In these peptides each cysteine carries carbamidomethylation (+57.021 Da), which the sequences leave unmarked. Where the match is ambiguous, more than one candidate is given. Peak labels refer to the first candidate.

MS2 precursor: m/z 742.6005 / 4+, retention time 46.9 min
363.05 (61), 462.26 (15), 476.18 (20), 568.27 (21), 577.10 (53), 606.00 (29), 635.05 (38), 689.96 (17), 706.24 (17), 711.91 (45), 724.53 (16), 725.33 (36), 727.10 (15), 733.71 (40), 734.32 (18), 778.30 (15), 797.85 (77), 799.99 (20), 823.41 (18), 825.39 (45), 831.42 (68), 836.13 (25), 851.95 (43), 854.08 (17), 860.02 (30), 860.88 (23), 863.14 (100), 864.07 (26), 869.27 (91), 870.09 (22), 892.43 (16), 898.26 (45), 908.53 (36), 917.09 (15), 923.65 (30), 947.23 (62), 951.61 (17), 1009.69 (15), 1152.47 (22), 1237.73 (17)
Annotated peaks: 363.05: y3 +STR; 476.18: y4 +I; 577.10: y5 +T; 706.24: y6 +E; 1152.47: y10; 863.14: y16 2+; 823.41: b14 2+; 851.95: b15 2+ +G; 908.53: b16 2+ +L; 606.00: b16 3+; 635.05: b17 3+ +S; 1009.69: b18 2+ +D; 711.91: b19 3+ +D; 797.85: b21 3+ +EE; 831.42: b22 3+ +T; 869.27: b23 3+ +I; 898.26: b24 3+ +S; 1237.73: b22-H2O 2+
ID: HIHQELDKELGESEGLSDDEETISTR
Chance of being right: 0.99
Runners-up: n/a
Molecular formula: C122H195N35O51; Intensity explained: 60%; Precursor neutral mass: 2966.373 Da; Residues the ladder does not order: H1-L10, G11-E14, T25-R26

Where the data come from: Cleaved with trypsin. Fragmentation was carried out by CID. The fragment scans are low resolution (about ±0.5 m/z).